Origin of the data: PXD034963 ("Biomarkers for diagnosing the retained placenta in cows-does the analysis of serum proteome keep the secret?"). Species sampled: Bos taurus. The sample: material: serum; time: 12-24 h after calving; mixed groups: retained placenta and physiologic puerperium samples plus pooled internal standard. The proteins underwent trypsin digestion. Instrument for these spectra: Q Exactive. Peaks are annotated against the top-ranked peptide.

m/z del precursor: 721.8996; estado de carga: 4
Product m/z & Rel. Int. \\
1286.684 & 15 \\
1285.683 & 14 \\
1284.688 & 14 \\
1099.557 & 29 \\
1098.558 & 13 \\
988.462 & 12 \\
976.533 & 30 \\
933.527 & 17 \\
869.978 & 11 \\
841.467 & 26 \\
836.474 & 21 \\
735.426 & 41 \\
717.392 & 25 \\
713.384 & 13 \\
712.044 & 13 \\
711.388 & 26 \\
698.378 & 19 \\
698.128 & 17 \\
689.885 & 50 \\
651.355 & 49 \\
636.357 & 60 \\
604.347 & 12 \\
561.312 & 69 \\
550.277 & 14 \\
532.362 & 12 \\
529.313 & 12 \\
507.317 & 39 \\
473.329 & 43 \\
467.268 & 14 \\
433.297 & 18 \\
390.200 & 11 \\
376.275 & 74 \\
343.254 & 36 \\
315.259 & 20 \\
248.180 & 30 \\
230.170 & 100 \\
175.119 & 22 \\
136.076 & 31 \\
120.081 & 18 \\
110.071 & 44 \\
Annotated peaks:
  376.275 y1
  507.317 y2
  636.357 y3
  735.426 y4
  836.474 y5
  933.527 y6
  467.268 y6^2+
  390.200 b1
  841.467 b10^2+
  561.312 b10^3+
  869.978 b11^2+
  976.533 b13^2+
  651.355 b13^3+
  717.392 b15^3+
  230.170 whole tag
ID: [TMT6plex]-C[Carbamidomethyl]PSRPWK[TMT6plex]PVN[Deamidated]GVNPTVEMK[TMT6plex]
Confidence: good
Mods: a TMT 6/10/11-plex tag on the N-terminus, carbamidomethylation on C1, a TMT 6/10/11-plex tag on K7, deamidation on N10 and a TMT 6/10/11-plex tag on K19; Elemental formula: C120[13C]12H213N30[15N]3O34S2; Monoisotopic mass: 2883.5708 Da; Error: -0.5 ppm; Intensity explained: 52%; Bonds covered: 9 of 18; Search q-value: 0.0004; Order not shown by the fragments: P2-N10, V12-N13